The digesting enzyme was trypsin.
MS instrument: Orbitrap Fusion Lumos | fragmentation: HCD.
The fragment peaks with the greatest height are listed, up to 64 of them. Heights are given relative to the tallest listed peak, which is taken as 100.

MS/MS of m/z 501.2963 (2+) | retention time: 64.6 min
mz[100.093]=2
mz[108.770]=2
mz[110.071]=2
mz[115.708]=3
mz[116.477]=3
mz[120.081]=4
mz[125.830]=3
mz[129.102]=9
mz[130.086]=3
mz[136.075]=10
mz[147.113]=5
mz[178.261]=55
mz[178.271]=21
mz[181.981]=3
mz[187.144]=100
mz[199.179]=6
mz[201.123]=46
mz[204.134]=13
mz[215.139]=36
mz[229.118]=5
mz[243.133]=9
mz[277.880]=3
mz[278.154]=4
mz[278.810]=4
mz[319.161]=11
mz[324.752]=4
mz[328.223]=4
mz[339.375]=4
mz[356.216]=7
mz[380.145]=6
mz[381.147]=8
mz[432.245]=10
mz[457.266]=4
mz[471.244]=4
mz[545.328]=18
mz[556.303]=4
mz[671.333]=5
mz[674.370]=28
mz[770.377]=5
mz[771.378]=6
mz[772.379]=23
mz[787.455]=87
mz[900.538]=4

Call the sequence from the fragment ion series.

Precursor m/z 501.2963 at 2+ works out to 1000.578 Da neutral mass.

y series, C-terminal end first, starting from the mass of water plus a proton (19.018):
y1 147.113: +128.095 = K
y2 204.134: +57.021 = G
y3 319.161: +115.027 = D
y4 432.245: +113.084 = L/I
y5 545.328: +113.083 = L/I
y6 674.370: +129.042 = E
y7 787.455: +113.085 = L/I
y8 900.538: +113.083 = L/I
MH+ - last y ion: 101.05 = T

b ladder as read from the N-terminus, with a proton (1.007) as the base:
b2 215.139: +214.132 = a mass that would fit L/I + T
b3 328.223: +113.084 = L/I
b4 457.266: +129.043 = E

Match = TLLEILDGK, mass (calc.) = 1000.580 Da. The masses do not tell L from I, so that choice is not read from the ladders.

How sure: high, 99%
Annotation: 187.14: a2+ | 787.46: y7+ | 201.12: internal-LD-CO | 215.14: b2+ | 674.37: y6+ | 545.33: y5+ | 204.13: y2+ | 319.16: y3+ | 432.25: y4+ | 243.13: internal-LE | 129.10: y1-H2O+ | 356.22: internal-LLE | 229.12: internal-LD | 147.11: y1+ | 900.54: y8+ | 457.27: b4+ | 471.24: internal-EILD | 328.22: b3+ | 130.09: y1-NH3+